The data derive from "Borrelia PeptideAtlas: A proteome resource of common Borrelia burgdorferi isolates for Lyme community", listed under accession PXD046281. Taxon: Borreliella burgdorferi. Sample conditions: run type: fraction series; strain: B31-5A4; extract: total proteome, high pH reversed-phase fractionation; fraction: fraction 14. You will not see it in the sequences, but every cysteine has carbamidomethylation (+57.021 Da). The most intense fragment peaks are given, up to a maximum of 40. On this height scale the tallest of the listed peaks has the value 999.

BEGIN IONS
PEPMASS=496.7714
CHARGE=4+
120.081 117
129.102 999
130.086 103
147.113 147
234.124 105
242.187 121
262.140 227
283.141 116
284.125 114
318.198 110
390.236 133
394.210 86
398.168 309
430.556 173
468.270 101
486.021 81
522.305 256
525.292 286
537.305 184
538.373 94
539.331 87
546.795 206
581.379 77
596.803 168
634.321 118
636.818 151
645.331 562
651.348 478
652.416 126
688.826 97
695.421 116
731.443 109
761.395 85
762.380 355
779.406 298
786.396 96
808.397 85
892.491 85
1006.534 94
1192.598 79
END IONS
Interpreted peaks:
mz,ion
147.113,y1
262.140,y2
390.236,y3
537.305,y4
651.348,y5
779.406,y6
892.491,y7
1006.534,y8
1192.598,y10
596.803,y10^2+
645.331,y11^2+
430.556,y11^3+
786.396,y14^2+
129.102,y1-18
130.086,y1-17
634.321,y5-17
761.395,y6-18
762.380,y6-17
636.818,y11-17^2+
283.141,int PAN
284.125,int PGE
398.168,int NPGE
120.081,immonium F
Candidate sequences:
#1 (+42.01)-LKKPANPGENIQNFKDK with an M+1 precursor: 0.60
#2 (+42.01)-LKKPAN(+0.98)PGENIQNFKDK: 0.30
The extra dalton could be deamidation or an isotope peak.
Precursor neutral mass: 1983.056 Da (M+1 peak)